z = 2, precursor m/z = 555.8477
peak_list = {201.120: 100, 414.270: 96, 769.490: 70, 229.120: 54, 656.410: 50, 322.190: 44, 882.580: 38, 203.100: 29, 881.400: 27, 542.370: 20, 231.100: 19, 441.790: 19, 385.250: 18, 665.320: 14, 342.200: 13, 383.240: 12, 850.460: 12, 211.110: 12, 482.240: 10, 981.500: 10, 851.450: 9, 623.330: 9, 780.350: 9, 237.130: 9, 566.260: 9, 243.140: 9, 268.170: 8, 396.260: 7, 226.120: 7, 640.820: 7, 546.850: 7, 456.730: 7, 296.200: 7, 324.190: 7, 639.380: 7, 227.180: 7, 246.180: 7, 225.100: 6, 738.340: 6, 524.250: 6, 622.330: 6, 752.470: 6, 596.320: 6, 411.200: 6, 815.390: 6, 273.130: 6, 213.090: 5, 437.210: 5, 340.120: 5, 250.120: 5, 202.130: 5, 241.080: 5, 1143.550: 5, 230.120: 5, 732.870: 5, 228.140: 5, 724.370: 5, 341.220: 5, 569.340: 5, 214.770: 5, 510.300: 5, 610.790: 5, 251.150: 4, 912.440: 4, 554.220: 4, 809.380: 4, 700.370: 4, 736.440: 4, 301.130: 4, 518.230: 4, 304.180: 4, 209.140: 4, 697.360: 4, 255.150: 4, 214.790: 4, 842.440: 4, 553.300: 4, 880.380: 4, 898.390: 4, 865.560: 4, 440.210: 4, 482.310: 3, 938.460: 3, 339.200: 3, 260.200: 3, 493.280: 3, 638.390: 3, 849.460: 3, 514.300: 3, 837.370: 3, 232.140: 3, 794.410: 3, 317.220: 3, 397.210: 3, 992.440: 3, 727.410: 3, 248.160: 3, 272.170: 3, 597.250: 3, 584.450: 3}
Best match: EVILNKPGLK, near certain, 99%
Elemental formula: C51H91N13O14
Cleavages seen: 7 of 9
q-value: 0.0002
From protein: Aldo-keto reductase family 1 member D1 (Akr1d1, P31210)
Location: 176-185
Neutral mass: 1109.681 Da
Termini: one end was not made by the enzyme
Fragment ions: y2 (260.200); y3 (317.220); y4 (414.270); y5 (542.370); y6 (656.410); y7 (769.490); y7^2+ (385.250); y8 (882.580); y8^2+ (441.790); b2 (229.120); b3 (342.200); b5 (569.340); y4-H2O (396.260); y6-NH3 (639.380); y7-NH3 (752.470); y8-NH3 (865.560); b2-H2O (211.110); b3-H2O (324.190); a2 (201.120); p-H2O^2+ (546.850); ILN internal (341.220)

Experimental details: Sample: Rattus norvegicus. Proteins were cut into peptides with trypsin. MS used: Q Exactive HF-X.